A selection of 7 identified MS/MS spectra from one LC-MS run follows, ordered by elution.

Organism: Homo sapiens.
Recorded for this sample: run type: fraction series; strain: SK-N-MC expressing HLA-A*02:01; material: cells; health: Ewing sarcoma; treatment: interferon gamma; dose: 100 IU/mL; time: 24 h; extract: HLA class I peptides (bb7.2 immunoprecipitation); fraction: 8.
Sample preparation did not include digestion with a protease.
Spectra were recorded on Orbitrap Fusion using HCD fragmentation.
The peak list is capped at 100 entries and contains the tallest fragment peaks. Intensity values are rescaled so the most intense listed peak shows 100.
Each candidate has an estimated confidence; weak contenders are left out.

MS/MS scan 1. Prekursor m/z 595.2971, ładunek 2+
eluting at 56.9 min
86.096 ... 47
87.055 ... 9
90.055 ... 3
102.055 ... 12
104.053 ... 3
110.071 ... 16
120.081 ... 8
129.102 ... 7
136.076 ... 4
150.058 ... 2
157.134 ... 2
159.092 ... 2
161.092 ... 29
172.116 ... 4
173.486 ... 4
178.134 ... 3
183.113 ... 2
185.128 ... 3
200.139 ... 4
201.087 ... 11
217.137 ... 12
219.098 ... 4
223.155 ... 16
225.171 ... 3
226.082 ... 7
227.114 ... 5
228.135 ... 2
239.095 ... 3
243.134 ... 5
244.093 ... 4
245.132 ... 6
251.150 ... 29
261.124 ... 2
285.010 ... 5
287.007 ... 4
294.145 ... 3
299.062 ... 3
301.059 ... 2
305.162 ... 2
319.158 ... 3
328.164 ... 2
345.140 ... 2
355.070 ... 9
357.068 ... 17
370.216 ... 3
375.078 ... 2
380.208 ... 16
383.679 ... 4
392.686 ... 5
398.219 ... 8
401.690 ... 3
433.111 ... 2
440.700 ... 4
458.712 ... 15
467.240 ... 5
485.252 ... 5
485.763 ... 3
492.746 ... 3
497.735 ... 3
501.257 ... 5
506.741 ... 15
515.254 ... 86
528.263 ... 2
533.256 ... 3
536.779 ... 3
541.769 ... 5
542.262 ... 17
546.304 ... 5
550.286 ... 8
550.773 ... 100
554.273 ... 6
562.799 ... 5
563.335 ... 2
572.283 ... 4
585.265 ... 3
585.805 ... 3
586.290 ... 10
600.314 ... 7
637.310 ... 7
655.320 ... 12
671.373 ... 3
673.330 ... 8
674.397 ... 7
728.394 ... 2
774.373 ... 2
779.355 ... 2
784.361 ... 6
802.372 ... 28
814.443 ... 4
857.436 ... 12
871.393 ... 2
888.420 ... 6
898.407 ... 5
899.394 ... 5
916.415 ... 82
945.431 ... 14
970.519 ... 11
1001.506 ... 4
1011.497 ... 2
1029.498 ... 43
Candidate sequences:
#1 HLFSSTENLAA	very strong
Molecular formula: C52H80N14O18
Assignments: 90.055 y1; 161.092 y2; 251.150 b2; 398.219 b3; 485.252 b4; 572.283 b5; 673.330 b6; 802.372 b7; 401.690 b7^2+; 916.415 b8; 458.712 b8^2+; 1029.498 b9; 515.254 b9^2+; 550.773 b10^2+; 380.208 b3-H2O; 467.240 b4-H2O; 554.273 b5-H2O; 655.320 b6-H2O; 328.164 b6-H2O^2+; 784.361 b7-H2O; 392.686 b7-H2O^2+; 898.407 b8-H2O; 899.394 b8-NH3; 1011.497 b9-H2O; 506.741 b9-NH3^2+; 541.769 b10-H2O^2+; 542.262 b10-NH3^2+; 223.155 a2; 774.373 a7; 888.420 a8; 1001.506 a9; 586.290 p-H2O^2+; 157.134 internal LA-CO; 185.128 internal LA; 200.139 internal NL-CO; 226.082 internal EN-H2O; 228.135 internal NL; 244.093 internal EN; 345.140 internal TEN; 86.096 imm. L/I; 87.055 imm. N; 102.055 imm. E; 110.071 imm. H; 120.081 imm. F

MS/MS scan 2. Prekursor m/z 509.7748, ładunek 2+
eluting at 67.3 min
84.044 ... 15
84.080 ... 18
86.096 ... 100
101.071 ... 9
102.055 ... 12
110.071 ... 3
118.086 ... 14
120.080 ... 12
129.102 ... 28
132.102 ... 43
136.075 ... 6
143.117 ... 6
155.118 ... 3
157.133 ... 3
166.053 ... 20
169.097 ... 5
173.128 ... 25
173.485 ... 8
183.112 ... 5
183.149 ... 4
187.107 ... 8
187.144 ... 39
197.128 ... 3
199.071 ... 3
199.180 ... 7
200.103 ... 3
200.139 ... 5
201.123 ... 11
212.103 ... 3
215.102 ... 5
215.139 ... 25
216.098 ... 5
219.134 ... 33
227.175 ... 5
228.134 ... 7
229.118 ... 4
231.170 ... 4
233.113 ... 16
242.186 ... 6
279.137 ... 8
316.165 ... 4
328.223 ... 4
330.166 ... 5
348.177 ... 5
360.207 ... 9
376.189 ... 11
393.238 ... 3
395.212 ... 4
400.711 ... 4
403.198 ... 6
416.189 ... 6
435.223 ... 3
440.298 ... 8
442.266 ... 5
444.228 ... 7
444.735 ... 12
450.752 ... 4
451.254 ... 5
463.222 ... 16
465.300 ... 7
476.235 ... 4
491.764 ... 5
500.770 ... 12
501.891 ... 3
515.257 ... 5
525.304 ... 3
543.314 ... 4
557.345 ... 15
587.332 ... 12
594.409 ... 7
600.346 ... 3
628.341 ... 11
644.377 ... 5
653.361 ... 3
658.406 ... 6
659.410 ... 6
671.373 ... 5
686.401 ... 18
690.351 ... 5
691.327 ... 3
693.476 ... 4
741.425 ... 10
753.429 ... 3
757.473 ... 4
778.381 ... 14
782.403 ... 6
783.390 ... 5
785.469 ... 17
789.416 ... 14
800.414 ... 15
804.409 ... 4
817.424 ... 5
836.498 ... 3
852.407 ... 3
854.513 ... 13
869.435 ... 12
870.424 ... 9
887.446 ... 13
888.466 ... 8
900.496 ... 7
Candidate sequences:
#1 TLLNTQESL	very strong
Molecular formula: C43H75N11O17
Assignments: 132.102 y1; 219.134 y2; 348.177 y3; 476.235 y4; 691.327 y6; 804.409 y7; 215.139 b2; 328.223 b3; 442.266 b4; 543.314 b5; 671.373 b6; 800.414 b7; 887.446 b8; 201.123 y2-H2O; 330.166 y3-H2O; 197.128 b2-H2O; 525.304 b5-H2O; 653.361 b6-H2O; 782.403 b7-H2O; 783.390 b7-NH3; 869.435 b8-H2O; 870.424 b8-NH3; 187.144 a2; 500.770 p-H2O^2+; 84.044 imm. E-H2O; 86.096 imm. L/I; 101.071 imm. Q; 102.055 imm. E
Further peaks fit a co-eluting peptide: KLPAFSPLM[+15.9949], charge 2, m/z 510.28; its peaks: 166.053 y1; 242.186 b2; 279.137 y2; 376.189 y3; 463.222 y4; 557.345 b5; 644.377 b6; 741.425 b7; 778.381 y7; 854.513 b8

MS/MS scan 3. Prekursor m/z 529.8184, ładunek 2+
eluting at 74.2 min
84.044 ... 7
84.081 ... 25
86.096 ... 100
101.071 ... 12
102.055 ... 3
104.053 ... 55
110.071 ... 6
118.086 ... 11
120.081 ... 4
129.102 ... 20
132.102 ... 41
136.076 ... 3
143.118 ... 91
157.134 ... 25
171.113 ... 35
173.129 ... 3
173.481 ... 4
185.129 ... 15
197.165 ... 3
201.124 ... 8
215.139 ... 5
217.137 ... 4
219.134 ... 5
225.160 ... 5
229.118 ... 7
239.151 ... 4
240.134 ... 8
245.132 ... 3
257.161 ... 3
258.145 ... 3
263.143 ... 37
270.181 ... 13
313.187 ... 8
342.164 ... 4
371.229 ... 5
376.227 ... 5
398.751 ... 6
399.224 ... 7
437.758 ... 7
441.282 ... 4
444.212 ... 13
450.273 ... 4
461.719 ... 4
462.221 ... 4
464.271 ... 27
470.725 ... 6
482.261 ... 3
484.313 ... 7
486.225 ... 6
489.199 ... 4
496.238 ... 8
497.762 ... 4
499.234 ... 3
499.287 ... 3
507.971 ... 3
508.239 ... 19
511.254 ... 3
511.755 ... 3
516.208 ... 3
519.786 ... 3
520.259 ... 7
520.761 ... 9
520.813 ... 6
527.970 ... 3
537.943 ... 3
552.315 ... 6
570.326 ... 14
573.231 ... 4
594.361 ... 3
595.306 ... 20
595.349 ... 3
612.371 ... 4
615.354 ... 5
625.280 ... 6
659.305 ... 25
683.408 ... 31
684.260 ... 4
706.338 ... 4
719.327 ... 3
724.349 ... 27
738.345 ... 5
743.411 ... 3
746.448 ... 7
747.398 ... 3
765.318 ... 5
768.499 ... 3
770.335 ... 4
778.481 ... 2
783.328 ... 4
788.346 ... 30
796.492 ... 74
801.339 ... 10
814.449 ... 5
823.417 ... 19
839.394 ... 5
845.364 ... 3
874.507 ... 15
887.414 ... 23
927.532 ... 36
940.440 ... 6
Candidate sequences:
#1 ALQKEILML	very strong
Molecular formula: C48H87N11O13S
Assignments: 132.102 y1; 263.143 y2; 376.227 y3; 746.448 y6; 874.507 y7; 437.758 y7^2+; 185.129 b2; 313.187 b3; 441.282 b4; 570.326 b5; 683.408 b6; 796.492 b7; 398.751 b7^2+; 927.532 b8; 464.271 b8^2+; 245.132 y2-H2O; 552.315 b5-H2O; 778.481 b7-H2O; 157.134 a2; 768.499 a7; 520.813 p-H2O^2+; 240.134 internal KE-H2O; 257.161 internal QK; 258.145 internal KE; 371.229 internal KEI; 484.313 internal KEIL; 499.287 internal LQKE; 84.044 imm. E-H2O; 84.081 imm. K-NH3; 86.096 imm. L/I; 101.071 imm. Q; 102.055 imm. E; 104.053 imm. M

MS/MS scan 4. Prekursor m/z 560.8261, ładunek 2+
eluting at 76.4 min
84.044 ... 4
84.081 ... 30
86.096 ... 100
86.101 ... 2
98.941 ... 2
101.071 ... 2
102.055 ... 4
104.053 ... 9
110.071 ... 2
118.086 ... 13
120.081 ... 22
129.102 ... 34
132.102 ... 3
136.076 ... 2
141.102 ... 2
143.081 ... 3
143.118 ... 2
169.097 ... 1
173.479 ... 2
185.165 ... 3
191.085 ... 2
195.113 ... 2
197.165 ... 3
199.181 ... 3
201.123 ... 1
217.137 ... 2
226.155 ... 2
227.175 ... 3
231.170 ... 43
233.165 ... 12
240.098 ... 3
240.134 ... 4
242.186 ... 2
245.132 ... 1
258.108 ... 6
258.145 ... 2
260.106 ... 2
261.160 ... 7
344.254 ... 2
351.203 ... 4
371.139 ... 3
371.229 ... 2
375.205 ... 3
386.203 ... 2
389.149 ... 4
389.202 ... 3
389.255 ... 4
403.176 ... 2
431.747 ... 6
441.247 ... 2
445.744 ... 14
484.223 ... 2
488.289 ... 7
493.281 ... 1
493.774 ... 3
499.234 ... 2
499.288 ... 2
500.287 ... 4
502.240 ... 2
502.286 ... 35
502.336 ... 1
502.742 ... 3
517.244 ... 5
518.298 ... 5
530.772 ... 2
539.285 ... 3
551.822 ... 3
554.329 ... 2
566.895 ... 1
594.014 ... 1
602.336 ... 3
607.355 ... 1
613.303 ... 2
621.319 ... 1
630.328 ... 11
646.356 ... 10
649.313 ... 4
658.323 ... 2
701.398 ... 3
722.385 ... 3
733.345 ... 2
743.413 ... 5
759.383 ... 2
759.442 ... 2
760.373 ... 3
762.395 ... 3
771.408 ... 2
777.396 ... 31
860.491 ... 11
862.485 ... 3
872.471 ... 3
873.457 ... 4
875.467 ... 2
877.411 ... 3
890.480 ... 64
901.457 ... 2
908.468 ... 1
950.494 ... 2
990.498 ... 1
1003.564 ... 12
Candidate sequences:
#1 FLKEQMILV	very strong
Molecular formula: C53H89N11O13S
Assignments: 118.086 y1; 231.170 y2; 344.254 y3; 860.491 y7; 261.160 b2; 389.255 b3; 518.298 b4; 646.356 b5; 777.396 b6; 389.202 b6^2+; 890.480 b7; 445.744 b7^2+; 1003.564 b8; 502.286 b8^2+; 500.287 b4-H2O; 759.383 b6-H2O; 760.373 b6-NH3; 872.471 b7-H2O; 873.457 b7-NH3; 493.281 b8-H2O^2+; 493.774 b8-NH3^2+; 233.165 a2; 862.485 a7; 551.822 p-H2O^2+; 199.181 internal IL-CO; 217.137 internal MI-CO; 227.175 internal IL; 240.098 internal EQ-H2O; 240.134 internal KE-H2O; 242.186 internal LK; 245.132 internal MI; 258.108 internal EQ; 258.145 internal KE; 260.106 internal QM; 371.139 internal EQM-H2O; 371.229 internal LKE; 386.203 internal KEQ; 389.149 internal EQM; 499.288 internal LKEQ; 517.244 internal KEQM; 84.044 imm. E-H2O; 84.081 imm. K-NH3; 86.096 imm. L/I; 101.071 imm. Q; 102.055 imm. E; 104.053 imm. M; 120.081 imm. F

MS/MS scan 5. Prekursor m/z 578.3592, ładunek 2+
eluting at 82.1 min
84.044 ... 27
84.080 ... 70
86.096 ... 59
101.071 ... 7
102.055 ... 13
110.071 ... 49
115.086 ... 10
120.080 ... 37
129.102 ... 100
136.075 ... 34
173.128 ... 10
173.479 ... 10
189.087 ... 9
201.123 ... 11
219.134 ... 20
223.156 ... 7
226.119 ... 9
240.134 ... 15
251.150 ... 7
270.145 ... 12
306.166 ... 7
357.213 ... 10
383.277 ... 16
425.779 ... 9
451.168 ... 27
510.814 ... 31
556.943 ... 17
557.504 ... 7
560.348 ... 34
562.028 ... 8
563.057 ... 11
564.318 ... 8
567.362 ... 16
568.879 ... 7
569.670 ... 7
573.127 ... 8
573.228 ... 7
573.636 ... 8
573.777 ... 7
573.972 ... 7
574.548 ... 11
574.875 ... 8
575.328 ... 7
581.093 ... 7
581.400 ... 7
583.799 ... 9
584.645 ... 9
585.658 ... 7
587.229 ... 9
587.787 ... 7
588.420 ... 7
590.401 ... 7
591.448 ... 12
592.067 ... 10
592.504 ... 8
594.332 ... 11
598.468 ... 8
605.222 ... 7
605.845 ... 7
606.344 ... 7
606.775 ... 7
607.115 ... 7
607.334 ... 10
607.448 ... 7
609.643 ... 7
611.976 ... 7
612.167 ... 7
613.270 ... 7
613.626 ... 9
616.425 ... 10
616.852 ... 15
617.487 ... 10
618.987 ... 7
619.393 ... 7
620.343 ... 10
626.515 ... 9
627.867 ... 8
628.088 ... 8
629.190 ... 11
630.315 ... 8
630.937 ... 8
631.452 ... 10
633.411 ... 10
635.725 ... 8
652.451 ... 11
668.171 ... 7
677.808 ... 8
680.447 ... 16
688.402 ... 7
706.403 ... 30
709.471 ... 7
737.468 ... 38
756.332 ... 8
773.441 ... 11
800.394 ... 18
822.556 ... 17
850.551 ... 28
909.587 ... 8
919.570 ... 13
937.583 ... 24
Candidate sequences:
#1 RLLPSIGLSTV	very strong
Molecular formula: C52H94N14O15
Assignments: 219.134 y2; 306.166 y3; 773.441 y8; 383.277 b3; 567.362 b5; 680.447 b6; 737.468 b7; 850.551 b8; 425.779 b8^2+; 937.583 b9; 201.123 y2-H2O; 919.570 b9-H2O; 510.814 b10-H2O^2+; 652.451 a6; 709.471 a7; 822.556 a8; 909.587 a9; 86.096 imm. L/I

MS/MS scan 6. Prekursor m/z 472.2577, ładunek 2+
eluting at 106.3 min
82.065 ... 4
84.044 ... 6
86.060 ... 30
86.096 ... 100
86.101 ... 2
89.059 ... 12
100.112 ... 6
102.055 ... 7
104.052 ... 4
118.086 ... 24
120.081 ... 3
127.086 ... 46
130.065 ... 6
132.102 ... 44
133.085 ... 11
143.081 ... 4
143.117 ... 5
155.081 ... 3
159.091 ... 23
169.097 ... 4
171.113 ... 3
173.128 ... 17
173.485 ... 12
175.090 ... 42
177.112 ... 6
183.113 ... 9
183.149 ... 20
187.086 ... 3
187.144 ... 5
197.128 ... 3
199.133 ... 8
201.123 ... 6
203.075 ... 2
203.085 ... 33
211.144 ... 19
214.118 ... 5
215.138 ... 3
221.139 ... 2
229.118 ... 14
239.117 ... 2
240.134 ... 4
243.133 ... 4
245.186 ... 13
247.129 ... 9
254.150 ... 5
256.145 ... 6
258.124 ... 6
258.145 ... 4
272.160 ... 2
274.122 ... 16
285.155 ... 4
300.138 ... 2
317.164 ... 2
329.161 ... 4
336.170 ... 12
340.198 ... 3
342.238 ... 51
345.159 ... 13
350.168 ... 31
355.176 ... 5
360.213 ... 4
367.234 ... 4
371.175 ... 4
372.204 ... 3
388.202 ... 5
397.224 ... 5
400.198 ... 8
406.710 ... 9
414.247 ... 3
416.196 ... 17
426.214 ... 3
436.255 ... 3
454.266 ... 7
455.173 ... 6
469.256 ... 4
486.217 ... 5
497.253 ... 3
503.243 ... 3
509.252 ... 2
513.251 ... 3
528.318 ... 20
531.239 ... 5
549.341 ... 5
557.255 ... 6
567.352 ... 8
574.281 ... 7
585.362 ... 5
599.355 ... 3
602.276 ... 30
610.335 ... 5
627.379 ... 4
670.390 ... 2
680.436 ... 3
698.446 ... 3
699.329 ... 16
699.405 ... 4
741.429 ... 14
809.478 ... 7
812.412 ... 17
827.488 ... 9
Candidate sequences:
#1 AMAAAWPLL	very strong
Molecular formula: C45H70N10O10S
Assignments: 132.102 y1; 245.186 y2; 342.238 y3; 528.318 y4; 599.355 y5; 670.390 y6; 741.429 y7; 203.085 b2; 274.122 b3; 345.159 b4; 416.196 b5; 602.276 b6; 699.329 b7; 812.412 b8; 175.090 a2; 317.164 a4; 388.202 a5; 574.281 a6; 143.081 internal AA; 183.149 internal PL-CO; 211.144 internal PL; 214.118 internal AAA; 258.124 internal AW; 329.161 internal AAW; 355.176 internal AWP; 397.224 internal WPL; 400.198 internal AAAW; 426.214 internal AAWP; 86.096 imm. L/I; 104.052 imm. M; 159.091 imm. W

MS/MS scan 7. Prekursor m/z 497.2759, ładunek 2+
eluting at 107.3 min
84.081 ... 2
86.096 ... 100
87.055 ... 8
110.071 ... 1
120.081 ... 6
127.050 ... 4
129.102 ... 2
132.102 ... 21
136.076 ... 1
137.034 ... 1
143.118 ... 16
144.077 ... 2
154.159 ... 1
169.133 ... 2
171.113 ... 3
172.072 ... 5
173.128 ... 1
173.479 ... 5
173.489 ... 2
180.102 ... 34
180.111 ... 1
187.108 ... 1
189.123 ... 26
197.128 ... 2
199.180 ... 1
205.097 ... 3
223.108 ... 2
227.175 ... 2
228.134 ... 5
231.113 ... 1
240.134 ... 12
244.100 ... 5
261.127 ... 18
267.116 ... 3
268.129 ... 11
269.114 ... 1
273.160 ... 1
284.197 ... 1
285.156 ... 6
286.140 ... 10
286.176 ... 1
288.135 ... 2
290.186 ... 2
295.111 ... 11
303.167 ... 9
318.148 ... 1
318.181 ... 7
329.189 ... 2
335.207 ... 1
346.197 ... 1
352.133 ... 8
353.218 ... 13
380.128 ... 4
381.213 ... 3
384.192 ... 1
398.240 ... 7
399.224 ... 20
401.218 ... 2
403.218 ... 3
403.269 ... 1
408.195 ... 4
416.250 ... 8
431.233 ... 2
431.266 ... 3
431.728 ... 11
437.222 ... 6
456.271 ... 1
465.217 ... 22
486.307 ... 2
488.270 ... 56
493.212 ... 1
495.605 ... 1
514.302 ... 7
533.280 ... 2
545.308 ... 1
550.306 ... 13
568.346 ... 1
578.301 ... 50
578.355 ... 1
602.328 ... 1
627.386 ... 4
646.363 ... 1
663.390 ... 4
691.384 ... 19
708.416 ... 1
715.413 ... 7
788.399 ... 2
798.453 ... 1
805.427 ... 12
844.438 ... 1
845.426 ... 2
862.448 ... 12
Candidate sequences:
#1 IM[+15.9949]FGILNGL	very strong
Molecular formula: C46H76N10O12S
Assignments: 132.102 y1; 189.123 y2; 303.167 y3; 416.250 y4; 261.127 b2; 408.195 b3; 465.217 b4; 578.301 b5; 691.384 b6; 805.427 b7; 862.448 b8; 171.113 y2-H2O; 285.156 y3-H2O; 286.140 y3-NH3; 398.240 y4-H2O; 399.224 y4-NH3; 197.128 b2-CH4SO; 401.218 b4-CH4SO; 514.302 b5-CH4SO; 627.386 b6-CH4SO; 788.399 b7-NH3; 798.453 b8-CH4SO; 844.438 b8-H2O; 845.426 b8-NH3; 437.222 a4; 550.306 a5; 663.390 a6; 488.270 p-H2O^2+; 144.077 internal NG-CO; 172.072 internal NG; 199.180 internal IL-CO; 205.097 internal FG; 227.175 internal IL; 228.134 internal LN; 267.116 internal M[+15.9949]F-CO; 284.197 internal GIL; 295.111 internal M[+15.9949]F; 318.181 internal FGI; 352.133 internal M[+15.9949]FG; 431.266 internal FGIL; 86.096 imm. L/I; 87.055 imm. N; 120.081 imm. F